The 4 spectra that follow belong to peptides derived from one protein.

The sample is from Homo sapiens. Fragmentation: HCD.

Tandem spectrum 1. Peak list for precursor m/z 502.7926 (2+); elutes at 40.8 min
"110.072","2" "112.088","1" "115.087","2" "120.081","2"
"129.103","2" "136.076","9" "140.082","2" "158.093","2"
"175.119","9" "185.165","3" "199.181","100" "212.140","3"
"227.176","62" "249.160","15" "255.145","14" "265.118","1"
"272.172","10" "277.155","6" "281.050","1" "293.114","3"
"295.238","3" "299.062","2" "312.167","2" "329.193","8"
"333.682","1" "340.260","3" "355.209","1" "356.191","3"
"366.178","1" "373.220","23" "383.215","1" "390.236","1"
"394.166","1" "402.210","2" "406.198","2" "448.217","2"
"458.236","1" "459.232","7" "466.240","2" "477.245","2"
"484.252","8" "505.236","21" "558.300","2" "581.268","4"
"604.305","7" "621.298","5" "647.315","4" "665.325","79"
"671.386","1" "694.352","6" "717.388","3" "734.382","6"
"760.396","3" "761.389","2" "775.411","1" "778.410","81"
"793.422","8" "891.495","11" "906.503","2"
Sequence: ILIYETPR - secure
Ion assignments:
  112.088 imm(R-NH3)
  136.076 imm(Y)
  158.093 y1-NH3
  175.119 y1
  199.181 a2
  227.176 b2
  249.160 internal IY-CO
  255.145 y2-NH3
  265.118 internal YE-CO
  272.172 y2
  277.155 internal IY
  293.114 internal YE
  340.260 b3
  355.209 y3-H2O
  356.191 y3-NH3
  373.220 y3
  390.236 internal LIY
  406.198 internal IYE
  484.252 y4-H2O
  647.315 y5-H2O
  665.325 y5
  760.396 y6-H2O
  761.389 y6-NH3
  778.410 y6
  891.495 y7

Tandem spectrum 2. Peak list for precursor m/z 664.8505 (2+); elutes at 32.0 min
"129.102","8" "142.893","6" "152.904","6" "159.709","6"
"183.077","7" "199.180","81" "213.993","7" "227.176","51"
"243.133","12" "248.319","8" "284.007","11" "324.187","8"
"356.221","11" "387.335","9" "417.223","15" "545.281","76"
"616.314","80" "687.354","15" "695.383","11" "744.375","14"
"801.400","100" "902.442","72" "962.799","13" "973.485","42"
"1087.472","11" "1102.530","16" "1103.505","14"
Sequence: LLEATGGAAGAGGAGR - secure
Ion assignments:
  199.180 a2
  227.176 b2
  243.133 internal LE
  356.221 b3
  417.223 y5
  545.281 y7
  616.314 y8
  687.354 y9
  695.383 b8-H2O
  744.375 y10
  801.400 y11
  902.442 y12
  973.485 y13
  1102.530 y14

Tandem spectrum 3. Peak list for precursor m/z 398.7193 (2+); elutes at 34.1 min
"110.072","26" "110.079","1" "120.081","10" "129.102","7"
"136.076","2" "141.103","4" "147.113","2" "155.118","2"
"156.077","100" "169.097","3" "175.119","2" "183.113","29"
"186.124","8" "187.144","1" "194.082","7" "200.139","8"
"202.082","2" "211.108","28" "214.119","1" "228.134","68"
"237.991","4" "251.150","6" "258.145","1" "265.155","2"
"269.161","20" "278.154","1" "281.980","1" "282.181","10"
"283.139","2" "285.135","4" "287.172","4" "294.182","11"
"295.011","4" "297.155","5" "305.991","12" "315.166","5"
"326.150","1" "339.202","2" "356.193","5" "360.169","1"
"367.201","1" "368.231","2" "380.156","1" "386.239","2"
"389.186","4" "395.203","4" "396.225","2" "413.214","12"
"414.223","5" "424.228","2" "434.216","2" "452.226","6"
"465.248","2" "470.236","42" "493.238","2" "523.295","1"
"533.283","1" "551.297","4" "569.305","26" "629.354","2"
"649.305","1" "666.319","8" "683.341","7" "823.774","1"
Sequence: LNVGGSLH - secure
Ion assignments:
  110.072 imm(H)
  156.077 y1
  186.124 internal NV-CO
  200.139 a2
  202.082 internal GGS
  211.108 b2-NH3
  214.119 internal NV
  228.134 b2
  251.150 y2-H2O
  258.145 internal GSL
  269.161 y2
  315.166 internal GGSL
  356.193 y3
  367.201 b4-NH3
  395.203 y4-H2O
  413.214 y4
  452.226 y5-H2O
  470.236 y5
  551.297 y6-H2O
  569.305 y6
  666.319 y7-NH3
  683.341 y7

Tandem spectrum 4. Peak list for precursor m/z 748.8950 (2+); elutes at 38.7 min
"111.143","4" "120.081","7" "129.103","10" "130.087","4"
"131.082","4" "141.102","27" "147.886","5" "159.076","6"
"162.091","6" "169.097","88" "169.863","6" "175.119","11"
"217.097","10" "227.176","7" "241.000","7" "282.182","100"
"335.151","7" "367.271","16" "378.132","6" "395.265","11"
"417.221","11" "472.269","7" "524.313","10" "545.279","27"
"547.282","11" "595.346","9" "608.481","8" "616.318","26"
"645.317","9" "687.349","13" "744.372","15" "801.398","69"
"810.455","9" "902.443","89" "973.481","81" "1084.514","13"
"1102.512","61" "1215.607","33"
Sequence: PALLEATGGAAGAGGAGR - secure
Ion assignments:
  131.082 internal TG-CO
  141.102 a2
  159.076 internal TG
  169.097 b2
  175.119 y1
  227.176 internal LL
  282.182 b3
  367.271 a4
  395.265 b4
  417.221 y5
  524.313 b5
  545.279 y7
  595.346 b6
  616.318 y8
  687.349 y9
  744.372 y10
  801.398 y11
  902.443 y12
  973.481 y13
  1084.514 y14-H2O
  1102.512 y14
  1215.607 y15

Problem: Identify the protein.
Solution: BTB/POZ domain-containing adapter for CUL3-mediated RhoA degradation protein 1 (KCTD13, Q8WZ19).

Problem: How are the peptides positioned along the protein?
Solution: LNVGGSLH (45-52), ILIYETPR (266-273), PALLEATGGAAGAGGAGR (277-294), LLEATGGAAGAGGAGR (279-294).

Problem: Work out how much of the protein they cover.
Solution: Coverage 10% (34/329 residues).